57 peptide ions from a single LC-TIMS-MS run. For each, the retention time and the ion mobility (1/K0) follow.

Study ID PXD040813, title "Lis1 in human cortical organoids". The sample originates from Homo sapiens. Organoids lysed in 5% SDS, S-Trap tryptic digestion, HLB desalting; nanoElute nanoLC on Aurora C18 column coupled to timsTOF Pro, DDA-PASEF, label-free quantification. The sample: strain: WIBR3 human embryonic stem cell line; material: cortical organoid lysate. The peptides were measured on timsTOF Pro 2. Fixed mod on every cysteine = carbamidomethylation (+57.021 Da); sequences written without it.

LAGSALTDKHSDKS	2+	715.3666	6.8	0.971
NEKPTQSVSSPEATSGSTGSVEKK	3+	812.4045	11.7	1.041
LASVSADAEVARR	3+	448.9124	19.5	0.729
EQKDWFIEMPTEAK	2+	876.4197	54.9	1.057
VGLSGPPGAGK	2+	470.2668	18.1	0.763
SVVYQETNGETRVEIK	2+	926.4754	30.3	1.107
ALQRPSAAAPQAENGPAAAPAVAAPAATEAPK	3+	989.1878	39.7	1.013
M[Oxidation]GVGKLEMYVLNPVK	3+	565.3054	55.6	0.820
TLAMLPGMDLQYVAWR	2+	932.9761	84.9	1.096
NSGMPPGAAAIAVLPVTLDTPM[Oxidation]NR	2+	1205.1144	75.2	1.234
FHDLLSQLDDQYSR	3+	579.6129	56.4	0.795
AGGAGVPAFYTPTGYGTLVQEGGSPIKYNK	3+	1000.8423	62.5	1.019
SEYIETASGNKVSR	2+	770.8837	14.7	0.975
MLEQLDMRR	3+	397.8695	30.0	0.697
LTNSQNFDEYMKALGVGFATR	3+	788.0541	71.7	0.906
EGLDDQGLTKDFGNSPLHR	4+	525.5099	46.5	0.804
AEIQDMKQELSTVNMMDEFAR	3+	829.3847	68.3	0.914
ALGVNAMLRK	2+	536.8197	27.1	0.876
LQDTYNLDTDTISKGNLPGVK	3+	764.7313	51.9	0.926
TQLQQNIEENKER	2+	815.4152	12.6	1.013
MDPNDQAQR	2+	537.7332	4.3	0.800
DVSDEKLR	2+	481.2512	8.5	0.814
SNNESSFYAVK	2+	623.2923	23.6	0.894
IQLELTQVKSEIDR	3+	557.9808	50.5	0.815
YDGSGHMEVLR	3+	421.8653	21.5	0.739
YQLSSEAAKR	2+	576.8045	9.7	0.886
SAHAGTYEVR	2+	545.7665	5.7	0.825
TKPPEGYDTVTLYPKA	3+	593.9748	40.4	0.778
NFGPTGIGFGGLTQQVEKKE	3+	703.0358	56.2	0.937
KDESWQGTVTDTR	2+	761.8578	20.4	0.973
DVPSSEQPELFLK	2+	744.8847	54.7	0.965
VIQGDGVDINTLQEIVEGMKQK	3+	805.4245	75.9	0.987
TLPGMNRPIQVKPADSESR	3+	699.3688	30.8	0.903
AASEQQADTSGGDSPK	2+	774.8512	11.1	0.981
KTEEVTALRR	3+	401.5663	7.3	0.700
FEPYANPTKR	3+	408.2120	16.2	0.718
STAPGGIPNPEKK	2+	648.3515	14.9	0.907
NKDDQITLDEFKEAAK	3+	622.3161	38.1	0.905
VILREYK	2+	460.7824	14.7	0.847
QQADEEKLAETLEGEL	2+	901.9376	65.6	1.051
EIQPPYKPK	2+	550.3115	16.6	0.833
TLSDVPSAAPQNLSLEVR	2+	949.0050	56.1	1.107
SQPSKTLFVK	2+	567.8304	15.6	0.885
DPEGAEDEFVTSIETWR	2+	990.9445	75.8	1.094
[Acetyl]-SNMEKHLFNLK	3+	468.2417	44.3	0.765
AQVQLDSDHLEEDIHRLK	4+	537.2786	43.9	0.783
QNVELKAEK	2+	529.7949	7.3	0.848
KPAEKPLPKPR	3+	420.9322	4.0	0.782
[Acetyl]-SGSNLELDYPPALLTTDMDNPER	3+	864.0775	63.2	1.002
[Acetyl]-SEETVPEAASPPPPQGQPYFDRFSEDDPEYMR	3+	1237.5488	65.6	1.102
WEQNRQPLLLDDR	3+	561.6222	40.0	0.761
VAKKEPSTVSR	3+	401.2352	3.3	0.759
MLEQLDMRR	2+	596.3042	30.0	0.900
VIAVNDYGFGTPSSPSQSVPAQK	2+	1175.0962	52.1	1.216
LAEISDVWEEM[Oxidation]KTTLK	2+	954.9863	52.3	1.161
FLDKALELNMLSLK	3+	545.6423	72.5	0.796
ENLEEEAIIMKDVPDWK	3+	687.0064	64.3	0.907